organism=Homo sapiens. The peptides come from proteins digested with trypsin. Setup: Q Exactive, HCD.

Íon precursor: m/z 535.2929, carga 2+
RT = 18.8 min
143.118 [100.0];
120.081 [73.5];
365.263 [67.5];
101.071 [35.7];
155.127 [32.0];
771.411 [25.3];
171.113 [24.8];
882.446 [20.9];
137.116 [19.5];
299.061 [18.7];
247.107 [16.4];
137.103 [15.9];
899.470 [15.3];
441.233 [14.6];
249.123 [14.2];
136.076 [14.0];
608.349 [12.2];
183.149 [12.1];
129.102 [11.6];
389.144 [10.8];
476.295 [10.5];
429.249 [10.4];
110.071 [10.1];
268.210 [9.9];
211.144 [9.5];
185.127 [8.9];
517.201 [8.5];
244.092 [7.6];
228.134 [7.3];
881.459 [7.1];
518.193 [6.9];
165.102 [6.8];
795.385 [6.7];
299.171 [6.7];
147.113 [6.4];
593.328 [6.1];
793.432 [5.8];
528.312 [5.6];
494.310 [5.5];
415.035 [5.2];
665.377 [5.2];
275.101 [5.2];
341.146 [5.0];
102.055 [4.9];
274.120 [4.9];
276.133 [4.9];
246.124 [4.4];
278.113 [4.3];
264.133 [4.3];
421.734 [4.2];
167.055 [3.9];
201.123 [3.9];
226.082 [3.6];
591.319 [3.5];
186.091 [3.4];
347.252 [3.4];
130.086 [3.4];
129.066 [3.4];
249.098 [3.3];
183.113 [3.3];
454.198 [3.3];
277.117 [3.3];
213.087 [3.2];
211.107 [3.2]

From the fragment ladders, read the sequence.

Charge 2+ and m/z 535.2929 put the neutral mass of the precursor at 1068.571 Da.

In the y series, reading runs from the C-terminus and begins at water plus a proton (19.018):
y1 155.127: +136.109 = K(+8.01)
y2 268.210: +113.083 = L/I
y3 365.263: +97.053 = P
y4 494.310: +129.047 = E
y5 608.349: +114.039 = N
y6 771.411: +163.062 = Y
y7 899.470: +128.059 = Q
From the last y ion up to MH+: 170.11 = a gap (could be A + V, or G + L/I, in either order)

b ladder, starting at 1.007 for a proton, read from the N-terminus:
b2 171.113: +170.106 = a gap (could be A + V, or G + L/I, in either order)
b3 299.171: +128.058 = Q

From these steps alone: [170.106 Da]QYNEPLK[Label:13C(6)15N(2)]. Read L as L or I.

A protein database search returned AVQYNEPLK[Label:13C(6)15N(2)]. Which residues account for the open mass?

The gap of 170.106 is AV, calculated 170.106.
Calculated mass 1068.570 Da; observed 1068.571 Da.

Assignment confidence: 99%
Peak annotations:
  101.071 Imm-Q
  102.055 Imm-E
  136.076 Imm-Y
  137.116 y(1)-H2O
  143.118 a(2)
  155.127 y(1)
  171.113 b(2)
  183.149 int PL-CO
  211.144 int PL
  226.082 int NE-H2O
  228.134 int VQ
  244.092 int NE
  268.210 y(2)
  278.113 int YN
  299.171 b(3)
  341.146 int NEP
  347.252 y(3)-H2O
  365.263 y(3)
  441.233 y(7)-H2O²⁺
  476.295 y(4)-H2O
  494.310 y(4)
  591.319 y(5)-NH3
  608.349 y(5)
  771.411 y(6)
  881.459 y(7)-H2O
  882.446 y(7)-NH3
  899.470 y(7)